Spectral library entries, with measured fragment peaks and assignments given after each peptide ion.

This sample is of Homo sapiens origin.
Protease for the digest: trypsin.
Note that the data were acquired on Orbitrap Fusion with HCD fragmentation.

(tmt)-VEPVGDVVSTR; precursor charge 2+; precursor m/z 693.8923
158.092,13 y1-17;
171.148,4;
173.149,6;
175.118,47 y1;
175.155,5;
186.153,4;
187.110,3;
188.159,5;
189.087,5 int(ST);
226.277,20;
229.164,3;
230.169,100 tag ion;
259.139,11 y2-17;
272.123,7 int(VGD);
276.166,9 y2;
301.243,49 a1;
327.703,5;
328.157,4;
329.237,51 b1;
346.169,14 y3-17;
363.197,10 y3;
369.174,13 int(PVGD);
371.192,4 int(VGDV);
413.722,3;
414.297,3;
430.286,24 a2;
440.248,5;
458.280,73 b2;
462.266,7 y4;
468.243,9 int(PVGDV);
480.205,10;
543.323,5 y5-18;
544.317,3;
555.331,10 b3;
561.333,88 y5;
567.311,3 int(PVGDVV);
571.306,4;
597.281,3;
654.396,9 b4;
671.883,4;
676.359,7 y6;
684.887,9 p-18^2;
711.420,9 b5;
733.384,11 y7;
825.441,3;
826.449,86 b6;
832.448,6 y8;
911.486,7 y9-18;
912.475,5 y9-17;
925.520,26 b7;
929.503,82 y9;
931.497,5;
1024.588,11 b8;
1040.532,12 y10-18;
1058.545,34 y10;
1157.613,18;
1211.632,6;
1212.630,8;
1213.652,6;
1214.624,11;
1228.652,35;
1229.649,43;
1231.662,42;
1232.654,49
Conf.: 99%

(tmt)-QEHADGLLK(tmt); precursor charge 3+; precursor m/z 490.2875
124.541,4;
144.076,6;
145.655,4;
147.112,6;
159.090,7;
175.119,10;
175.156,12;
221.161,12;
222.157,11;
226.281,21;
230.169,99 tag ion;
231.146,6;
248.182,6;
260.198,6;
287.191,13;
289.664,13;
297.682,12;
298.174,13;
298.670,100;
305.201,15;
312.668,67 b3^2;
316.229,4;
317.231,5;
330.233,6 y4^2;
332.233,6;
333.232,5;
334.191,5;
334.244,10;
335.243,8;
346.684,8;
347.181,5;
348.187,17 b4^2;
355.195,13;
358.228,20 b1;
367.229,22;
376.274,92 y1;
382.705,5;
404.193,19;
405.704,10 b5^2;
412.708,14;
434.212,13 b6^2;
458.302,20;
459.279,13 a2;
467.750,6;
475.341,34;
487.270,79 b2;
546.381,6;
596.330,8 a3;
602.440,10 y3;
607.311,4 b3-17;
624.332,17 b3;
659.465,39 y4;
774.492,16 y5;
807.389,7;
824.411,11;
845.532,6 y6;
1396.122,5
Conf.: 99%